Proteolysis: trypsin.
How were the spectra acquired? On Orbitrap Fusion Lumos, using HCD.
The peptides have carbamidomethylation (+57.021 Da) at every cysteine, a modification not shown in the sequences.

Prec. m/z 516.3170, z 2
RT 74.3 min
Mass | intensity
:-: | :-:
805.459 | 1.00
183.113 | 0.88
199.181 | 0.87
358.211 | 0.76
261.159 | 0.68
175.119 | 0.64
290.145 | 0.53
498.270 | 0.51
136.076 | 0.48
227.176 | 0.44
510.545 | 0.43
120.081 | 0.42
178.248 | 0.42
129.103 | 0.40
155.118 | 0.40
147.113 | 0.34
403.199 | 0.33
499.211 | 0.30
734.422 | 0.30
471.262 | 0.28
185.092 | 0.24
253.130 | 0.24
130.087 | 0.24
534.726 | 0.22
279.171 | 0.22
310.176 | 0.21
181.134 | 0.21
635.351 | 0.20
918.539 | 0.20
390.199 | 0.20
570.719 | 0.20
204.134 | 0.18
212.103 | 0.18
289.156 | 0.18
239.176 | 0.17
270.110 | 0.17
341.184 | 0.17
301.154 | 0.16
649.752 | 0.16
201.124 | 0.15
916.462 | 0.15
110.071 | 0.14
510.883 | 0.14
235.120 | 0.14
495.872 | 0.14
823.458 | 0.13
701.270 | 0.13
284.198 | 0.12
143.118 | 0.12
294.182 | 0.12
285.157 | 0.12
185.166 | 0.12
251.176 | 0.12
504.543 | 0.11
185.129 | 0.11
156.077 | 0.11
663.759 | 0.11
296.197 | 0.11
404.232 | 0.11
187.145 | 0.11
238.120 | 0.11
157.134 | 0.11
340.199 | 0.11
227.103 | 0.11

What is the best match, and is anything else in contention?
{"LLAVNFLNK": "very high, 99%"}

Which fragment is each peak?
immonium F = 120.081, y1-H2O = 129.103, y1-NH3 = 130.087, y1 = 147.113, a2 = 199.181, b2 = 227.176, y2 = 261.159, internal LAV = 284.198, internal AVN = 285.157, y5 = 635.351, y6 = 734.422, y7 = 805.459, y8 = 918.539

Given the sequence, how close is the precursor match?
The error is +1.9 ppm, given a calculated m/z of 516.3160.